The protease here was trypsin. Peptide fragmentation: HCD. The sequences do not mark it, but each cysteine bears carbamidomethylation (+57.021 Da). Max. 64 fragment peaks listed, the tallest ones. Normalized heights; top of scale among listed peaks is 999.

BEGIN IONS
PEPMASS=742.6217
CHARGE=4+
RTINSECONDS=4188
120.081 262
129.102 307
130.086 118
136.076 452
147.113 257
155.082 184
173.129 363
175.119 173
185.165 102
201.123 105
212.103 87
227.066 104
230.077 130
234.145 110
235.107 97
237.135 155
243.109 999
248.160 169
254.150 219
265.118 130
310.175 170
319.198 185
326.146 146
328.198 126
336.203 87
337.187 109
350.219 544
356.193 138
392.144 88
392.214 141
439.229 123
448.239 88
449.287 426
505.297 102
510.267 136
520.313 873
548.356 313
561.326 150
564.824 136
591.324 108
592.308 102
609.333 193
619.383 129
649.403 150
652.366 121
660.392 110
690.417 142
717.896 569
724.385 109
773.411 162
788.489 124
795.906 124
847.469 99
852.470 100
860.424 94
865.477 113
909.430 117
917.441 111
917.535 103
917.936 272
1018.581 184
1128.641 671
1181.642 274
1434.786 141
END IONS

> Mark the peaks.
147.113 (y1+ +K) | 248.160 (y2+ +T) | 319.198 (y3+ +A) | 448.239 (y4+ +E) | 561.326 (y5+ +L) | 660.392 (y6+ +V) | 788.489 (y7+ +K) | 917.535 (y8+ +E) | 1018.581 (y9+ +T) | 1181.642 (y10+ +Y) | 591.324 (y10++) | 1434.786 (y13+ +PGV) | 717.896 (y13++) | 350.219 (b3+ +VIH) | 449.287 (b4+ +V) | 548.356 (b5+ +V) | 649.403 (b6+ +T) | 865.477 (b8+ +SE) | 129.102 (y1-H2O+) | 130.086 (y1-NH3+) | 773.411 (y14-H2O++) | 847.469 (b8-H2O+) | 185.165 (a2+) | 254.150 (int. PGV) | 336.203 (int. HVV) | 136.076 (immonium Y)

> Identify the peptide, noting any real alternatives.
VIHVVTSEM[Oxidation]DNYEPGVYTEKVLEATK, 99%

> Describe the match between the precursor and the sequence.
Against the calculated m/z of 742.6219, the error is -0.2 ppm.

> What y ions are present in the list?
y1, y2, y3, y4, y5, y6, y7, y8, y9, y10 and y13.

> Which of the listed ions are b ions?
b3, b4, b5, b6 and b8.

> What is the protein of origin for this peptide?
Catenin alpha-1 (CTNNA1, P35221), residues 552 to 577.